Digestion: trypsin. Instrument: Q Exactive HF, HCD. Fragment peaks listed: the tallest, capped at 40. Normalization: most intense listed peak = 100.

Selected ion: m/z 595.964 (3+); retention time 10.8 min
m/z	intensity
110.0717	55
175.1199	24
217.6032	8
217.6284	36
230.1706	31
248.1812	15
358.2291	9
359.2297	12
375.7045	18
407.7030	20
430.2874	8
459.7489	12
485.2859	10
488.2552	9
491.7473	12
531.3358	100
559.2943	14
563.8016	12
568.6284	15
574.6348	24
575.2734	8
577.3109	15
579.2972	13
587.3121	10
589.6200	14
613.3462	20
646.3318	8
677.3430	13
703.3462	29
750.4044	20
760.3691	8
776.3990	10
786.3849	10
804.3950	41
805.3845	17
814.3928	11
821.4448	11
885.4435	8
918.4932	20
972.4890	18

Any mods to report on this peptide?
Modified: yes (a TMT 6/10/11-plex tag on the N-terminus and oxidation on M11).

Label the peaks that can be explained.
- 175.1199: y1
- 677.3430: y5
- 814.3928: y6
- 407.7030: y6++
- 885.4435: y7
- 491.7473: y8++
- 488.2552: b2
- 559.2943: b3
- 646.3318: b4
- 703.3462: b5
- 804.3950: b6
- 972.4890: b8
- 485.2859: y4-CH4SO
- 613.3462: y5-CH4SO
- 750.4044: y6-CH4SO
- 375.7045: y6-CH4SO++
- 821.4448: y7-CH4SO
- 918.4932: y8-CH4SO
- 459.7489: y8-CH4SO++
- 786.3849: b6-H2O
- 776.3990: a6
- 574.6348: precursor-CH4SO+++
- 110.0717: H immonium
- 230.1706: intact tag

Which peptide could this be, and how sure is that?
[TMT6plex]-EEASGTPAHQM[Oxidation]NLR
ID confidence: confident
Runners-up: n/a

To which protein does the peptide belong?
FERM domain containing kindlin 2 (Fermt2, A0A8I6G699), residues 658 to 671.

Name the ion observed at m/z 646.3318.
The ion b4 accounts for m/z 646.3318: the first 4 residues (EEAS), charge 1+.

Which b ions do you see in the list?
b2, b3, b4, b5, b6 and b8.

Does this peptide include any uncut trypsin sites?
None present.